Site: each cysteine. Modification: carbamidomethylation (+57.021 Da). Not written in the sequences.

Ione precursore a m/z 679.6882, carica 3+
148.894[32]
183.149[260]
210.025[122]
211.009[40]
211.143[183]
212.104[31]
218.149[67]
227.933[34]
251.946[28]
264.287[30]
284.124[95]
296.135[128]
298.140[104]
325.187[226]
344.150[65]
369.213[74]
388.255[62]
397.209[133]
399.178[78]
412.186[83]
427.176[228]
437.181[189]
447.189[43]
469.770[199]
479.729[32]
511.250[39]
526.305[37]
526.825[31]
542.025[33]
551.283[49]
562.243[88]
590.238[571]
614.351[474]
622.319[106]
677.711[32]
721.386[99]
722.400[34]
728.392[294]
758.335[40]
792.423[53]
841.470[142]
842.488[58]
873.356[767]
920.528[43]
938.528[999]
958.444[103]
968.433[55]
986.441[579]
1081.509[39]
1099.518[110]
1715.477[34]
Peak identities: 218.149 y2, 388.255 y4, 614.351 y6, 728.392 y7, 841.470 y8, 938.528 y9, 469.770 y9(2+), 526.305 y10(2+), 296.135 b3, 427.176 b4, 590.238 b5, 344.150 b6(2+), 758.335 b7, 873.356 b8, 437.181 b8(2+), 986.441 b9, 1099.518 b10, 920.528 y9-18, 968.433 b9-18, 1081.509 b10-18, 399.178 a4, 562.243 a5, 958.444 a9, 183.149 int. LP-28, 211.143 int. LP, 212.104 int. NP, 284.124 int. PAD, 298.140 int. PEA, 325.187 int. PLN, 397.209 int. PADI, 447.189 int. YPAD, 551.283 int. PLNPE, 622.319 int. PLNPEA
Matches:
#1 TGHMYPADILPLNPEAVAK: 99%
Calculated mass: 2036.0401 Da | Mass error: +1.3 ppm | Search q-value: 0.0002 | Order not fixed by the main ion series: T1-H3, P14-E15, A16-V17, A18-K19

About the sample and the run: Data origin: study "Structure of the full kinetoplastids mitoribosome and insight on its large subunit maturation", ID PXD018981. The study covers Leishmania tarentolae and Trypanosoma cruzi cruzi. Cleaved with trypsin. MS/MS acquired on Q Exactive.